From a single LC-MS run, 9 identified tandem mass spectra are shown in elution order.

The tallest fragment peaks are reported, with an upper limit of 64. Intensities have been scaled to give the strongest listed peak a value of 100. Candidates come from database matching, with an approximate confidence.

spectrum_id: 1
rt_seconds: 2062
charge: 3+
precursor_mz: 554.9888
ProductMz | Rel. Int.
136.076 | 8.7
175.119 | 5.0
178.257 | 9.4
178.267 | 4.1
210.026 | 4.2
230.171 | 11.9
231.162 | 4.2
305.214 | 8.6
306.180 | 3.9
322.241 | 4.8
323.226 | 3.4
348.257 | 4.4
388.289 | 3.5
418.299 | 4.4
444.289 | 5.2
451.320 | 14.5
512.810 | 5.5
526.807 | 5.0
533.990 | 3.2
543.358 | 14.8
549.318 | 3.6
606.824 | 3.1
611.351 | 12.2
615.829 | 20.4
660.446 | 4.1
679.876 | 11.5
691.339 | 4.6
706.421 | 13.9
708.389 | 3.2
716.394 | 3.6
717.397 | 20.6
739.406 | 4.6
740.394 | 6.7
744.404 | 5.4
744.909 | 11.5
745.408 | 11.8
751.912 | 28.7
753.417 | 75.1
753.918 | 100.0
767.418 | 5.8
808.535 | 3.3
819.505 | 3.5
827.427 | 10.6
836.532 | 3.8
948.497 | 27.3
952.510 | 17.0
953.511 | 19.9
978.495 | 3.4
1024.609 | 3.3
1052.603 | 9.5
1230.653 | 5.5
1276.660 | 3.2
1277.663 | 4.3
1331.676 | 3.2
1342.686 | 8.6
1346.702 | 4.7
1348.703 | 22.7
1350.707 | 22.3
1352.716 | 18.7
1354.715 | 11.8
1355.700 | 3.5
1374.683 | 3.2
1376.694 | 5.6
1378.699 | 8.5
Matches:
1. (tmtpro)-RVYLSEC(cam)K(tmtpro) - very high
Formula: C61[13C]14H125N15[15N]4O20S; Intensity explained: 19%; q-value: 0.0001; Neutral mass: 1661.945 Da
Annotated peaks: {"451.320": "y1", "611.351": "y2", "306.180": "y2++", "740.394": "y3", "827.427": "y4", "231.162": "b1++", "836.532": "b4", "1052.603": "b6", "526.807": "b6++", "606.824": "b7++", "543.358": "b2-NH3", "706.421": "b3-NH3", "819.505": "b4-NH3", "808.535": "a4", "1024.609": "a6", "549.318": "parent-NH3+++", "136.076": "Imm-Y", "305.214": "cleaved tag"}

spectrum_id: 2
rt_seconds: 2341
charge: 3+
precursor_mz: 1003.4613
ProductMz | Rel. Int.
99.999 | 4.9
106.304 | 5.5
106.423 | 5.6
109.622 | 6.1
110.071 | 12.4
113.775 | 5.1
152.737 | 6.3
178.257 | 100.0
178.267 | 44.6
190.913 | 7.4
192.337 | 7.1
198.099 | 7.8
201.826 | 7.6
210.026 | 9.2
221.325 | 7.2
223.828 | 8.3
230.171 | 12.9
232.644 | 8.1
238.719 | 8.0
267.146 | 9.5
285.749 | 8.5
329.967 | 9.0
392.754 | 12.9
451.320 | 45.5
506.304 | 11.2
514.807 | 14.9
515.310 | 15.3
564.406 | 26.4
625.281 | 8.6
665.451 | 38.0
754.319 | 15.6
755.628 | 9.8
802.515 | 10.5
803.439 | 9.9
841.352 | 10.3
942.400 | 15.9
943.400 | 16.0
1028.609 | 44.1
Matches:
1. (tmtpro)-C(cam)C(cam)ESTSEDC(cam)M(ox)ASELPEHTIK(tmtpro) - high
Formula: C109[13C]14H200N28[15N]4O46S4; Intensity explained: 47%; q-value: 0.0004; Neutral mass: 3007.362 Da
Annotated peaks: {"451.320": "y1", "564.406": "y2", "665.451": "y3", "802.515": "y4", "1028.609": "y6", "514.807": "y6++", "625.281": "b2", "754.319": "b3", "841.352": "b4", "942.400": "b5", "392.754": "y4-H2O++", "110.071": "Imm-H", "515.310": "y6++ 13C", "943.400": "b5 13C"}

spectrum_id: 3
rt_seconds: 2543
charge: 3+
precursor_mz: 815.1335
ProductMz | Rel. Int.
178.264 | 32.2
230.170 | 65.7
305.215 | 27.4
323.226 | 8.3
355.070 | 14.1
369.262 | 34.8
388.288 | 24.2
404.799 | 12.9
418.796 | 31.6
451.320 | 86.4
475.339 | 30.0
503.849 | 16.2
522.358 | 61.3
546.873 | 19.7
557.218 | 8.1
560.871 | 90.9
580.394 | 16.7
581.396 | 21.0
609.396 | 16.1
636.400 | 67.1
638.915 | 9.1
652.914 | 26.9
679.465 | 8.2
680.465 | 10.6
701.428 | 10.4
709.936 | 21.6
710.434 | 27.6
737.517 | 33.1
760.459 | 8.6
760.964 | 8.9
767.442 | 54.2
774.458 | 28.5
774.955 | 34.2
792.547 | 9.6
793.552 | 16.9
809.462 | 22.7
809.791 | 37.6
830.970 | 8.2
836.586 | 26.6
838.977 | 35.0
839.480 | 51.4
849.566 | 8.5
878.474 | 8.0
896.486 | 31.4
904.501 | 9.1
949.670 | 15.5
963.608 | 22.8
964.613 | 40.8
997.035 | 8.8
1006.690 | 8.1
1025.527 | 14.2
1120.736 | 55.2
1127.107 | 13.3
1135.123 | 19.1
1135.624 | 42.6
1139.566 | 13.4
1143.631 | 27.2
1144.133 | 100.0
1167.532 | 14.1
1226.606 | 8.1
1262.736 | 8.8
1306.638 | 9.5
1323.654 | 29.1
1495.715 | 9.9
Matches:
1. (tmtpro)-K(tmtpro)VLGNPSNEEMNAK(tmtpro) - very high
Formula: C87[13C]21H182N22[15N]6O32S; Intensity explained: 64%; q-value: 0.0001; Neutral mass: 2442.379 Da
Annotated peaks: {"451.320": "y1", "522.358": "y2", "636.400": "y3", "767.442": "y4", "896.486": "y5", "1025.527": "y6", "1139.566": "y7", "1226.606": "y8", "1323.654": "y9", "737.517": "b1", "369.262": "b1++", "836.586": "b2", "418.796": "b2++", "949.670": "b3", "475.339": "b3++", "1006.690": "b4", "503.849": "b4++", "1120.736": "b5", "560.871": "b5++", "609.396": "b6++", "652.914": "b7++", "709.936": "b8++", "774.458": "b9++", "838.977": "b10++", "904.501": "b11++", "997.035": "b13++", "878.474": "y5-H2O", "1306.638": "y9-NH3", "701.428": "b8-NH3++", "809.462": "parent-NH3+++", "557.218": "internal PSNEE", "305.215": "cleaved tag", "710.434": "b8++ 13C", "774.955": "b9++ 13C", "809.791": "parent-NH3+++ 13C", "839.480": "b10++ 13C"}

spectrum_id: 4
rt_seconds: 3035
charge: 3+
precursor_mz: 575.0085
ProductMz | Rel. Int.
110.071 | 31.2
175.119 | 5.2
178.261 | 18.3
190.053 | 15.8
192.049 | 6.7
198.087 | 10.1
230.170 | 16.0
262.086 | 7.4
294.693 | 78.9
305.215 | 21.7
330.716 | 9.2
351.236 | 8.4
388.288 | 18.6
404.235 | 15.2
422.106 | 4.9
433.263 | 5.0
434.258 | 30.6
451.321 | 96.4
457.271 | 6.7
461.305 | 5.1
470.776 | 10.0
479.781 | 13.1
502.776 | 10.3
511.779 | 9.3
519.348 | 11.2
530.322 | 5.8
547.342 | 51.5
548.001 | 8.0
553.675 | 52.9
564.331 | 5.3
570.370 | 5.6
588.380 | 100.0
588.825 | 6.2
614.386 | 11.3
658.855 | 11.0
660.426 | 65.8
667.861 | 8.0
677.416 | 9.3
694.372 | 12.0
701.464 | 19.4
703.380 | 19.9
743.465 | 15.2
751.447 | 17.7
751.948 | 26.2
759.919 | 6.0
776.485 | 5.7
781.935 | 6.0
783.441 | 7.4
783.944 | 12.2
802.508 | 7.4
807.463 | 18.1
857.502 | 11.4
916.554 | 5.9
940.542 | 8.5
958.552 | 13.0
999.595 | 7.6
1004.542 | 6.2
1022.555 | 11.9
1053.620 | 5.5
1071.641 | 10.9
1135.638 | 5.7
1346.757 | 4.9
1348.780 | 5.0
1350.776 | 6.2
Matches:
1. (tmtpro)-EILM(ox)NTLHK(tmtpro) - very high
Formula: C64[13C]14H133N15[15N]4O21S; Intensity explained: 64%; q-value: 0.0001; Neutral mass: 1722.004 Da
Annotated peaks: {"451.321": "y1", "588.380": "y2", "294.693": "y2++", "701.464": "y3", "351.236": "y3++", "802.508": "y4", "916.554": "y5", "434.258": "b1", "547.342": "b2", "660.426": "b3", "807.463": "b4", "1022.555": "b6", "1135.638": "b7", "570.370": "y2-H2O", "999.595": "y6-CH4SO", "743.465": "b4-CH4SO", "857.502": "b5-CH4SO", "958.552": "b6-CH4SO", "1004.542": "b6-H2O", "1071.641": "b7-CH4SO", "519.348": "a2", "553.675": "parent-CH4SO+++", "262.086": "internal M(ox)N", "110.071": "Imm-H", "305.215": "cleaved tag"}

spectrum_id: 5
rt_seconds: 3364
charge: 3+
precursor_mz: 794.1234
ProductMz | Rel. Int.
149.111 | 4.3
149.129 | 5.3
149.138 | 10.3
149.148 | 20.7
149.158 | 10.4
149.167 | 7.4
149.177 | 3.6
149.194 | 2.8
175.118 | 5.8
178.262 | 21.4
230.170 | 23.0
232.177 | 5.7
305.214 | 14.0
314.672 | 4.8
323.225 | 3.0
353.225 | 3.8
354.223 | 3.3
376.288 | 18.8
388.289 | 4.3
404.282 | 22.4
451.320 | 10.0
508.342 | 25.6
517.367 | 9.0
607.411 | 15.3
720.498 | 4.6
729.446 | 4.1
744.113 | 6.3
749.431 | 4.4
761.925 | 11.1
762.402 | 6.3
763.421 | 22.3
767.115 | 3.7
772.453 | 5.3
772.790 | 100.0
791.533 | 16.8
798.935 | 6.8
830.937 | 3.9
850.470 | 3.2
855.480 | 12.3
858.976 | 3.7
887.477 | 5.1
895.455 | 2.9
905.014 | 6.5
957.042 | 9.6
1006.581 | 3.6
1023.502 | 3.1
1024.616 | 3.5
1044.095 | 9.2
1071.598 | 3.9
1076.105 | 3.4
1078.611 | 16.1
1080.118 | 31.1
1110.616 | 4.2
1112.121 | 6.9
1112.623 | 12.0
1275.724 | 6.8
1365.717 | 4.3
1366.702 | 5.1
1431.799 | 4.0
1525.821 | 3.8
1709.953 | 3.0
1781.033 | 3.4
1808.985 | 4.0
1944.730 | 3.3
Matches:
1. (tmtpro)-VLM(ox)EGVRPSNADALVGK(tmtpro) - very high
Formula: C91[13C]14H180N24[15N]4O31S; Intensity explained: 43%; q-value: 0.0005; Neutral mass: 2379.348 Da
Annotated peaks: {"451.320": "y1", "508.342": "y2", "607.411": "y3", "720.498": "y4", "791.533": "y5", "1275.724": "y10", "858.976": "y14++", "404.282": "b1", "517.367": "b2", "850.470": "b5", "830.937": "b13++", "887.477": "b14++", "729.446": "b4-CH4SO", "1525.821": "b12-CH4SO", "1709.953": "b14-CH4SO", "376.288": "a1", "772.790": "parent-CH4SO+++", "305.214": "cleaved tag"}

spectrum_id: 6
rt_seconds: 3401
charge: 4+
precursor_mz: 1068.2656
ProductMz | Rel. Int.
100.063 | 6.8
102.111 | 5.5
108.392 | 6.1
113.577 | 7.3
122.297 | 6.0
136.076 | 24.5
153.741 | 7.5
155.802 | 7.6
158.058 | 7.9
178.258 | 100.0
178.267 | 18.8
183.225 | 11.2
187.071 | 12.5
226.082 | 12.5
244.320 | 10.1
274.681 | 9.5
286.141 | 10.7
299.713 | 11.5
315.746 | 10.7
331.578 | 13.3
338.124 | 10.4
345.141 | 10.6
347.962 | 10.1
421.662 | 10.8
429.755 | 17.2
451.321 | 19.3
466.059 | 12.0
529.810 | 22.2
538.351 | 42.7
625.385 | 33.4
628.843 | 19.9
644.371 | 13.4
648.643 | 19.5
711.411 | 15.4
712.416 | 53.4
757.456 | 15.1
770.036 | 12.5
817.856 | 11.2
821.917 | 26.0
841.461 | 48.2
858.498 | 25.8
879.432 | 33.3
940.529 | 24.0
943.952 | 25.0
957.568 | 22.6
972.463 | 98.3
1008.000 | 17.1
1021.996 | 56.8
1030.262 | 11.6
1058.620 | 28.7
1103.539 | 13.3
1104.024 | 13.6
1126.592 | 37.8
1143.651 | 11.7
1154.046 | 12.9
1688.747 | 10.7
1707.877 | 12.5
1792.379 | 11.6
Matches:
1. (tmtpro)-THTLTVM(ox)TDEQEDEGVYTC(cam)VATNEVGEVESSSK(tmtpro) - high
Formula: C165[13C]14H287N41[15N]4O70S2; Intensity explained: 33%; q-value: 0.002; Neutral mass: 4269.033 Da
Annotated peaks: {"451.321": "y1", "538.351": "y2", "625.385": "y3", "712.416": "y4", "841.461": "y5", "940.529": "y6", "1126.592": "y8", "644.371": "b3", "757.456": "b4", "858.498": "b5", "429.755": "b5++", "957.568": "b6", "286.141": "internal EGV", "345.141": "internal TNE", "136.076": "Imm-Y"}

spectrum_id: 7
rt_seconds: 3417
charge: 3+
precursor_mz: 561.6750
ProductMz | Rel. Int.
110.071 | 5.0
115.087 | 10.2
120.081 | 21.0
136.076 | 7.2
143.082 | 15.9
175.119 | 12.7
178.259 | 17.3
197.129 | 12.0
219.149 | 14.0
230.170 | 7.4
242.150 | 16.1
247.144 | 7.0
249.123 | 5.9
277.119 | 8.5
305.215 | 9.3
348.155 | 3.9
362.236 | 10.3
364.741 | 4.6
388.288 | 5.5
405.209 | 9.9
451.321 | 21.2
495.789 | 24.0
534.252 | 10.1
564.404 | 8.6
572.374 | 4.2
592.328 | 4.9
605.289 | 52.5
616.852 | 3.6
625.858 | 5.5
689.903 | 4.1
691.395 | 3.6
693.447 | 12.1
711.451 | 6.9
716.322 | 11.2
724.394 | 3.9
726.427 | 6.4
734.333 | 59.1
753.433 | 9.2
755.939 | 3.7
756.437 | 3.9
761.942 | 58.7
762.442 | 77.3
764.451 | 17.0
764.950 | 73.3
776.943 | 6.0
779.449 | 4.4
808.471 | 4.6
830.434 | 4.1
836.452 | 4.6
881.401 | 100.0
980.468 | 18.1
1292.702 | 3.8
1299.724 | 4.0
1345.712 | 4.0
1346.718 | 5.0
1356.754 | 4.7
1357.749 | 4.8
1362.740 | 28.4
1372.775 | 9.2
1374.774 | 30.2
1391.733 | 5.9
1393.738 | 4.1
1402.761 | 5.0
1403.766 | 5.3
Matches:
1. (tmtpro)-GPIRFDEIK(tmtpro) - high
Formula: C65[13C]14H129N15[15N]4O20; Intensity explained: 14%; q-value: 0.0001; Neutral mass: 1682.003 Da
Annotated peaks: {"451.321": "y1", "564.404": "y2", "693.447": "y3", "808.471": "y4", "362.236": "b1", "572.374": "b3", "364.741": "b4++", "495.789": "b6++", "616.852": "b8++", "711.451": "b4-NH3", "120.081": "Imm-F", "305.215": "cleaved tag"}

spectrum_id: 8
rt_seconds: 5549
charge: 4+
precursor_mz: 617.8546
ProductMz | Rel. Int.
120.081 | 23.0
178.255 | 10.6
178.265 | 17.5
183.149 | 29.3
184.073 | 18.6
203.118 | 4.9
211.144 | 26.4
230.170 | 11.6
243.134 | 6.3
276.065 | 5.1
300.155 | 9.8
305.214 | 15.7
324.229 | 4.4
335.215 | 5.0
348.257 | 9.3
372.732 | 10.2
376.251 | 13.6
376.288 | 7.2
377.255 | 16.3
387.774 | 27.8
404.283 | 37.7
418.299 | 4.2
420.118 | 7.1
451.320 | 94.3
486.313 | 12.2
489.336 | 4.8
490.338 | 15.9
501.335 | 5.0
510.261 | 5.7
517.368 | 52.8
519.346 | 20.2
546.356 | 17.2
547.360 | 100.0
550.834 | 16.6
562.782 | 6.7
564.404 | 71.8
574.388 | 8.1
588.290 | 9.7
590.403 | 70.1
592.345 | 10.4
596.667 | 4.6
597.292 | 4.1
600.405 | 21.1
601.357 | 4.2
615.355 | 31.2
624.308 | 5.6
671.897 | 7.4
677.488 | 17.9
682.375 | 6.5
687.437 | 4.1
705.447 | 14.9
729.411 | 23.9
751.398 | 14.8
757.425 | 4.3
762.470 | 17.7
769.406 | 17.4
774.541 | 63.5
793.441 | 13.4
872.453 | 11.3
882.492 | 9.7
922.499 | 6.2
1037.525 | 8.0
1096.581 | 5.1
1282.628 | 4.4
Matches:
1. (tmtpro)-VLTSGC(cam)DSSALEGLPLIK(tmtpro) - very high
Formula: C96[13C]14H188N22[15N]4O34S; Intensity explained: 42%; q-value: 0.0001; Neutral mass: 2467.389 Da
Annotated peaks: {"451.320": "y1", "564.404": "y2", "677.488": "y3", "774.541": "y4", "387.774": "y4++", "404.283": "b1", "517.368": "b2", "705.447": "b4", "762.470": "b5", "922.499": "b6", "1037.525": "b7", "1282.628": "b10", "600.405": "b3-H2O", "687.437": "b4-H2O", "376.288": "a1", "300.155": "internal LEG", "324.229": "internal LPL", "420.118": "internal SGC(cam)D", "305.214": "cleaved tag"}

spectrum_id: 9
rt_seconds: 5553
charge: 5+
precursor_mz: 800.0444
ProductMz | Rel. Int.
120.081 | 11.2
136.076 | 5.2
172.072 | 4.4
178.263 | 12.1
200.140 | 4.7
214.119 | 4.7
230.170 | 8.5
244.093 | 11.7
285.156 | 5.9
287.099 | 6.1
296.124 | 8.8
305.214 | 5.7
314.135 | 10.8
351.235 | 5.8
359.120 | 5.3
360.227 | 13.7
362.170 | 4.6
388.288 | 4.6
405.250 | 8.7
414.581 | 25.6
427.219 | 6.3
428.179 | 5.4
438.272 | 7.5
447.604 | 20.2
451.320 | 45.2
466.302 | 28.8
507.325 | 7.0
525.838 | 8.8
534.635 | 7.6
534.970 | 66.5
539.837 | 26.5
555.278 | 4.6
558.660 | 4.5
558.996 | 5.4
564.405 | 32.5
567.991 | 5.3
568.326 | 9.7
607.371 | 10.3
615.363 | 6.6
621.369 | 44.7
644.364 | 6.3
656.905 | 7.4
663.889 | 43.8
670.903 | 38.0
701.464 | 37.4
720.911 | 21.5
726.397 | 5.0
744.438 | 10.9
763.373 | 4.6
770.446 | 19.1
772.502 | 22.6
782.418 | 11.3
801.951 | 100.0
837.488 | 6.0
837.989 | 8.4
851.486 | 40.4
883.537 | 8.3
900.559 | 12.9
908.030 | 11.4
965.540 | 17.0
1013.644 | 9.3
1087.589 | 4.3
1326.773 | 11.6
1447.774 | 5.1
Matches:
1. (tmtpro)-K(tmtpro)GHFYVFDVLDQDGNIVNPSEIQAHLK(tmtpro) - very high
Formula: C164[13C]21H286N40[15N]6O51; Intensity explained: 86%; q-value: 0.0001; Neutral mass: 3995.186 Da
Annotated peaks: {"451.320": "y1", "564.405": "y2", "701.464": "y3", "351.235": "y3++", "772.502": "y4", "900.559": "y5", "1013.644": "y6", "507.325": "y6++", "615.363": "y8++", "1326.773": "y9", "663.889": "y9++", "720.911": "y10++", "770.446": "y11++", "466.302": "b3++", "539.837": "b4++", "360.227": "b4+++", "621.369": "b5++", "414.581": "b5+++", "670.903": "b6++", "447.604": "b6+++", "744.438": "b7++", "801.951": "b8++", "534.970": "b8+++", "851.486": "b9++", "567.991": "b9+++", "908.030": "b10++", "965.540": "b11++", "883.537": "y5-NH3", "172.072": "internal GN", "214.119": "internal VN", "244.093": "internal DQ", "285.156": "internal GNI", "287.099": "internal DGN", "296.124": "internal PSE-H2O", "314.135": "internal PSE", "359.120": "internal DQD", "362.170": "internal VFD", "427.219": "internal PSEI", "428.179": "internal NPSE", "555.278": "internal PSEIQ", "120.081": "Imm-F", "136.076": "Imm-Y", "305.214": "cleaved tag", "568.326": "b9+++ 13C"}

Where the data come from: organism=Mus musculus. Experimental condition: material: heart. Protease: trypsin. Acquisition details: instrument Orbitrap Fusion Lumos, fragmentation HCD.